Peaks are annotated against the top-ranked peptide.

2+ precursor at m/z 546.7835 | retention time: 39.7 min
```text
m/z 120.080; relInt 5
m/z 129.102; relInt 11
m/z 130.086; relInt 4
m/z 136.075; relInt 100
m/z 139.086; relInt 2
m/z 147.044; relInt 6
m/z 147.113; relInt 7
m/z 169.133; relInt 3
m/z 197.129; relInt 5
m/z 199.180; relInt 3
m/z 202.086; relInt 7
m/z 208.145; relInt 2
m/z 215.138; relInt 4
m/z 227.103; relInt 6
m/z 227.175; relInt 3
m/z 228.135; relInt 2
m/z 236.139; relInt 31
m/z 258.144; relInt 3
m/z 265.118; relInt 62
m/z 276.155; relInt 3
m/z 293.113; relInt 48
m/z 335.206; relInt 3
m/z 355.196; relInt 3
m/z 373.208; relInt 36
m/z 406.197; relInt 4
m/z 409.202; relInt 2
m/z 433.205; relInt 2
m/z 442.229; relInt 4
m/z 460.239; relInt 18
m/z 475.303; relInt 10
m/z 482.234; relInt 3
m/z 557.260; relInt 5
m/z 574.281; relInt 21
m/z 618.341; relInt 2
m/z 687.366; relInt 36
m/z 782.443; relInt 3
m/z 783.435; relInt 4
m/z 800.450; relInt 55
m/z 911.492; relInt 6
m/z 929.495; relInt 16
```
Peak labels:
y1	147.11
y2	276.16
y3	373.21
y4	460.24
y5	574.28
y6	687.37
y7	800.45
y8	929.50
b2	293.11
b3	406.20
y1-H2O	129.10
y1-NH3	130.09
y2-H2O	258.14
y3-H2O	355.20
y4-H2O	442.23
y5-NH3	557.26
y7-H2O	782.44
a2	265.12
internal IL-CO	199.18
internal PE	227.10
internal IL	227.18
internal LN	228.14
Y immonium	136.08
Top hit: YEILNSPEK
Conf.: 0.99
Formula: C49H77N11O17; Precursor mass error: +2.3 ppm; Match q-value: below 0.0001; Measured neutral mass: 1091.552 Da; Specificity: one end was not made by the enzyme; Order not shown by the fragments: none

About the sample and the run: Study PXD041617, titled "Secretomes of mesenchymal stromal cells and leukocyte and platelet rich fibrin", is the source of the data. This sample is of Homo sapiens origin. The sample: material: L-PRF conditioned medium; extract: conditioned medium, 3 kDa ultrafiltration. Enzymatic digestion was performed using trypsin. Instrument and fragmentation method: LTQ Orbitrap Elite, HCD.